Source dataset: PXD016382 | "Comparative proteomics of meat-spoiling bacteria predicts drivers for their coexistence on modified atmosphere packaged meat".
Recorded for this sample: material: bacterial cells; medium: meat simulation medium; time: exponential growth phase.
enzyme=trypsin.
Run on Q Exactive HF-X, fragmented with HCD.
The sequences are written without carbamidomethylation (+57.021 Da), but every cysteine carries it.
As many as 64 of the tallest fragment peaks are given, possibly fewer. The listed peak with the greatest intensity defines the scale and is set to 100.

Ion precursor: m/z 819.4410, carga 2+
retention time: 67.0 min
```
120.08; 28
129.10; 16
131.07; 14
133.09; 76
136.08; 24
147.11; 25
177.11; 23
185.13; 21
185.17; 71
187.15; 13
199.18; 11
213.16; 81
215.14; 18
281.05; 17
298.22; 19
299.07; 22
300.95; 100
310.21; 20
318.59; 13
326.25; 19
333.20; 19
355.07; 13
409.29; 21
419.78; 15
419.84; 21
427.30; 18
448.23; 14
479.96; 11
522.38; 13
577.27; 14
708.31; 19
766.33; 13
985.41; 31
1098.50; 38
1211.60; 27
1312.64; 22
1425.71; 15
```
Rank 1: LVLTIINYMEDWK - fairly confident, 90%
PTMs: none; Formula: C77H120N16O21S; Precursor error: +8.5 ppm; Backbone bonds with an ion: 10 of 12; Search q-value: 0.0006
Assigned peaks:
129.10,y1-H2O
136.08,imm(Y)
147.11,y1
185.17,a2
213.16,b2
326.25,b3
333.20,y2
409.29,b4-H2O
427.30,b4
448.23,y3
522.38,b5-H2O
577.27,y4
708.31,y5
985.41,y7
1098.50,y8
1211.60,y9
1312.64,y10
1425.71,y11